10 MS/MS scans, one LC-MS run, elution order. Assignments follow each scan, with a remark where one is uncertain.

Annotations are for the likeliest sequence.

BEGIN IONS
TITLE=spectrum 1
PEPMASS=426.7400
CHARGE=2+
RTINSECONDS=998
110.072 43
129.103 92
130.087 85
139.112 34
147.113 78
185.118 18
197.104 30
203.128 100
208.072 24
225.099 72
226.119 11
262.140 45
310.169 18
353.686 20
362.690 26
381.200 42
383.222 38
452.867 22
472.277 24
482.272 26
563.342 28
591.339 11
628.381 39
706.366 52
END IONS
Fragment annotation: 110.072 is Imm-H, 129.103 is y1-H2O, 130.087 is y1-NH3, 147.113 is y1, 197.104 is a2, 225.099 is b2, 262.140 is y2, 353.686 is b6 2+, 381.200 is b3, 383.222 is y6 2+, 472.277 is y4, 482.272 is int RPLD, 563.342 is a5, 591.339 is b5, 628.381 is y5, 706.366 is b6
Hits:
- SHRPLDK (0.99)
Backbone bonds with an ion: 5 of 6

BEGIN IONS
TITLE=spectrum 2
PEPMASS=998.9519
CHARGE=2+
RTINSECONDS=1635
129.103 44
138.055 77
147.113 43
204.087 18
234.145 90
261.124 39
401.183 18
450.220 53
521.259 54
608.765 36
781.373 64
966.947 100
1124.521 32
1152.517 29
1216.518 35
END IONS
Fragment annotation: 129.103 is y1-H2O, 147.113 is y1, 234.145 is y2, 261.124 is int PY, 450.220 is y4, 521.259 is y5, 608.765 is b10 2+, 781.373 is y7, 966.947 is precursor-CH4SO 2+, 1152.517 is b10-CH4SO, 1216.518 is b10
Hits:
- M[Oxidation]ATQHRDC[Carbamidomethyl]SLPYASESK (0.90)
Backbone bonds with an ion: 5 of 16

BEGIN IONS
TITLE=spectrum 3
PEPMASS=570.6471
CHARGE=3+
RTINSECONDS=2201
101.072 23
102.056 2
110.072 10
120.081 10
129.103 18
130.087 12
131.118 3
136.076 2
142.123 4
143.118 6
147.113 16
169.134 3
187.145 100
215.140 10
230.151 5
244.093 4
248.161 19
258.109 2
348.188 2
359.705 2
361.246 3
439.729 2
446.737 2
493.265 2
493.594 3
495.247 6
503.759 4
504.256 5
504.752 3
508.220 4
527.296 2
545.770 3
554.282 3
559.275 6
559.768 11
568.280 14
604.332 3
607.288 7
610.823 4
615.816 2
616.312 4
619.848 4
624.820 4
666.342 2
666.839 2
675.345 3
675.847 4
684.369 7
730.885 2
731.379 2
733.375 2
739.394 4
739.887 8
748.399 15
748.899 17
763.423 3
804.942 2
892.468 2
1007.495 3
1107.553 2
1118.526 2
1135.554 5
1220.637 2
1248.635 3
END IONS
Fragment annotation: 101.072 is Imm-Q, 102.056 is Imm-E, 110.072 is Imm-H, 129.103 is y1-H2O, 130.087 is y1-NH3, 147.113 is y1, 187.145 is a2, 215.140 is b2, 230.151 is y2-H2O, 244.093 is int EN, 248.161 is y2, 258.109 is int QE, 361.246 is y3, 527.296 is int QELR, 604.332 is y5, 610.823 is b10 2+, 619.848 is y10 2+, 666.342 is b11-H2O 2+, 666.839 is b11-NH3 2+, 675.345 is b11 2+, 675.847 is b11 2+ isotope, 684.369 is y11 2+, 733.375 is y6, 739.394 is y12-H2O 2+, 739.887 is y12-NH3 2+, 748.399 is y12 2+, 748.899 is y12 2+ isotope, 804.942 is y13 2+, 1220.637 is b10
Hits:
- TLQELRVHENEITK (0.99)
Backbone bonds with an ion: 10 of 13

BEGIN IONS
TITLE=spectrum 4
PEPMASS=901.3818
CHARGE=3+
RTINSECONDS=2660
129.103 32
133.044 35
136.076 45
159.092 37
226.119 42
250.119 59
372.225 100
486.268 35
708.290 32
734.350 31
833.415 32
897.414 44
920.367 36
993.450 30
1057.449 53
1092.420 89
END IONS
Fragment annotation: 129.103 is y1-H2O, 133.044 is Imm-C(cam), 136.076 is Imm-Y, 159.092 is Imm-W, 226.119 is int PQ, 250.119 is a2, 372.225 is y3, 486.268 is y4, 708.290 is b5, 734.350 is y6, 833.415 is y7-CH4SO, 897.414 is y7, 920.367 is b7, 993.450 is y8-CH4SO, 1057.449 is y8, 1092.420 is b9
Hits:
- NYC[Carbamidomethyl]RNPDGDVNGPWC[Carbamidomethyl]YTM[Oxidation]NPQK (0.90)
Backbone bonds with an ion: 8 of 21

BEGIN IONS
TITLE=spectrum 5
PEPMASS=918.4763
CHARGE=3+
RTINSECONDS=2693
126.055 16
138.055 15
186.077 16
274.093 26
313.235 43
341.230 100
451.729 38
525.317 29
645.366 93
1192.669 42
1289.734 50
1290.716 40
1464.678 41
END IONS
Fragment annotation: 313.235 is a3, 341.230 is b3, 525.317 is y5, 645.366 is y12 2+, 1192.669 is y11, 1289.734 is y12, 1464.678 is b14
Hits:
- RAIPPNNSNAAENDPPTVELQGPVPR (0.60)

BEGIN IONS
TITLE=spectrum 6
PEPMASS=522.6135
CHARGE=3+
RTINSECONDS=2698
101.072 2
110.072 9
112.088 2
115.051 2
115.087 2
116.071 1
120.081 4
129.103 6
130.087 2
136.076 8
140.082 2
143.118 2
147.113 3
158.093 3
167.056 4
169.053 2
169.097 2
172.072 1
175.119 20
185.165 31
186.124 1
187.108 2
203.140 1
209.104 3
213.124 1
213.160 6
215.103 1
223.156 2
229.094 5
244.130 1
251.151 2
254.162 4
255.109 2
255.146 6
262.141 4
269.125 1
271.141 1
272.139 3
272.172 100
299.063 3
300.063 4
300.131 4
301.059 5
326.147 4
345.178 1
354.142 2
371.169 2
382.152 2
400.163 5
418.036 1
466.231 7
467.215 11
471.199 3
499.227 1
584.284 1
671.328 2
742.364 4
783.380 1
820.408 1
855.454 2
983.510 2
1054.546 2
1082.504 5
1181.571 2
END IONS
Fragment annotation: 101.072 is Imm-Q, 110.072 is Imm-H, 112.088 is Imm-R-NH3, 115.051 is int GG, 120.081 is Imm-F, 158.093 is y1-NH3, 172.072 is int GN, 175.119 is y1, 185.165 is a2, 209.104 is int AH, 213.160 is b2, 229.094 is int GGN, 254.162 is y2-H2O, 255.146 is y2-NH3, 271.141 is int AAQ, 272.172 is y2, 300.131 is int GGNA, 400.163 is int HFD, 471.199 is int AHFD, 671.328 is y5, 742.364 is y6, 855.454 is y7, 983.510 is y8, 1054.546 is y9
Hits:
- IVGGNAAQLAHFDPR (0.99)
Backbone bonds with an ion: 8 of 14

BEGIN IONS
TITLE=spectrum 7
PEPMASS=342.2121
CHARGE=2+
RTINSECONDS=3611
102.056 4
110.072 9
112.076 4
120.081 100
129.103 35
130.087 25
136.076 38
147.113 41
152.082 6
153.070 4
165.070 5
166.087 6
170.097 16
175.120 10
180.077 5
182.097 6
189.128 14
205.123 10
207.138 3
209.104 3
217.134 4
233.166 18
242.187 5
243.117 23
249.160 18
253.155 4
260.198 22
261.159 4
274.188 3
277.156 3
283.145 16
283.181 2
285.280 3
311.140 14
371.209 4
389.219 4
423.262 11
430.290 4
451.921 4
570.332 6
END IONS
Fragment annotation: none
Hits: unassigned

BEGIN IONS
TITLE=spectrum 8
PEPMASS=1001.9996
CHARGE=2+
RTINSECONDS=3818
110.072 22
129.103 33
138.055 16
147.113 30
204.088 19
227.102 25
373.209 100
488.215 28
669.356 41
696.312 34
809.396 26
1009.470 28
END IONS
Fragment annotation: 110.072 is Imm-H, 129.103 is y1-H2O, 147.113 is y1, 227.102 is int EP, 373.209 is y3, 488.215 is b4, 669.356 is y6, 696.312 is b6, 809.396 is b7, 1009.470 is b9
Hits:
- [Acetyl]-SNPFAHLAEPLDPAQPEK (0.90)
Backbone bonds with an ion: 7 of 17

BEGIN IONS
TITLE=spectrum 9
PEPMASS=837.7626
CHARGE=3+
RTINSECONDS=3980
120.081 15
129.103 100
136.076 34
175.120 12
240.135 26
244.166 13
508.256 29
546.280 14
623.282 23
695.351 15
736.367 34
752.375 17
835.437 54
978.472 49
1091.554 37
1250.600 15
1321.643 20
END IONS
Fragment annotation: 120.081 is Imm-F, 136.076 is Imm-Y, 175.120 is y1, 508.256 is y4, 546.280 is b9 2+, 623.282 is y5, 695.351 is b5, 736.367 is y6, 752.375 is b6, 835.437 is y7, 978.472 is b8, 1091.554 is b9, 1250.600 is y11, 1321.643 is y12
Hits:
- VRFYEGPELVADSNVVLDTTMR (0.99)
Backbone bonds with an ion: 11 of 21

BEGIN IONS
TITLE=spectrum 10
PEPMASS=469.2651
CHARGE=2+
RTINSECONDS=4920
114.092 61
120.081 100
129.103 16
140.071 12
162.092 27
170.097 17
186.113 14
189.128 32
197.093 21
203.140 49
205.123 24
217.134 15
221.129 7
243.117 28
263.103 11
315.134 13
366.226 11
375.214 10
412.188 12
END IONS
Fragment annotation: none
Hits: unidentified

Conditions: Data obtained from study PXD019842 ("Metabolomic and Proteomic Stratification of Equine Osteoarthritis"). The biological source of the sample is Equus caballus. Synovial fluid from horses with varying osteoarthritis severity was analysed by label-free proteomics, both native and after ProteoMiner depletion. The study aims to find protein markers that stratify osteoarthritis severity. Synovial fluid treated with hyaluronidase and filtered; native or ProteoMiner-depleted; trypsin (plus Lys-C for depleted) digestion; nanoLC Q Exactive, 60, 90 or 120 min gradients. The sample: material: synovial fluid; extract: ProteoMiner depleted. The enzyme used for digestion was trypsin. The instrument was Q Exactive.